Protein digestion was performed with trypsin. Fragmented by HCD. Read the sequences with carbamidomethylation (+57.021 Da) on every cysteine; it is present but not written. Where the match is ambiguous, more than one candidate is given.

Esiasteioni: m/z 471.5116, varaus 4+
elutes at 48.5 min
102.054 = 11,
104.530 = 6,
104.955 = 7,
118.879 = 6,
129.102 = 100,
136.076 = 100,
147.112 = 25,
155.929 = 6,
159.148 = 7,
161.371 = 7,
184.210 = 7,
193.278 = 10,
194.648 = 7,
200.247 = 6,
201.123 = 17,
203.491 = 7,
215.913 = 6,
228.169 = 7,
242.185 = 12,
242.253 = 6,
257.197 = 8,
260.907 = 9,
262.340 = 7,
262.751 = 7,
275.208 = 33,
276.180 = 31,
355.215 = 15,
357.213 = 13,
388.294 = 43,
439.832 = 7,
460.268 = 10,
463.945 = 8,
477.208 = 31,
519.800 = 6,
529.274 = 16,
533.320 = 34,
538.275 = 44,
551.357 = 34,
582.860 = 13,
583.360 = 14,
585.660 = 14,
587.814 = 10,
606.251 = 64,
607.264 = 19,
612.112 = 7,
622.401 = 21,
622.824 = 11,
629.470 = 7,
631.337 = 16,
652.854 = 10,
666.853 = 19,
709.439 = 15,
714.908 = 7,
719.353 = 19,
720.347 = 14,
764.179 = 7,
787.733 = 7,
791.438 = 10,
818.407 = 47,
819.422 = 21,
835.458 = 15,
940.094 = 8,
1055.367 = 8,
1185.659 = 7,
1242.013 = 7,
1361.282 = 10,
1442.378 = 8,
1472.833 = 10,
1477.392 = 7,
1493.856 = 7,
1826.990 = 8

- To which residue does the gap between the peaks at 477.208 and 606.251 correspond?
  For a gap of 129.043, the match is glutamate (E), with residue mass 129.043.

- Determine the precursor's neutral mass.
  1882.017 Da, obtained as 4 × (m/z − 1.00728).

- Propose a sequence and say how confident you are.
  (+42.01)-RYDEIVKEVSAYIKK
P(correct): 0.99

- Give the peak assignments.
  147.112 y1
275.208 y2
388.294 y3
194.648 y3^2
551.357 y4
276.180 y4^2
622.401 y5
355.215 y6^2
533.320 y9^2
582.860 y10^2
477.208 b3
606.251 b4
818.407 b6
538.275 b8^2
587.814 b9^2
631.337 b10^2
666.853 b11^2
129.102 y1-H2O
257.197 y2-H2O
460.268 y8-H2O^2
529.274 b8-H2O^2
228.169 int(VK)
242.185 int(IK)
357.213 int(VKE)
102.054 E immonium
136.076 Y immonium
583.360 y10^2 13C

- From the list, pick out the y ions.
  y1, y2, y3, y4, y5, y6, y9 and y10.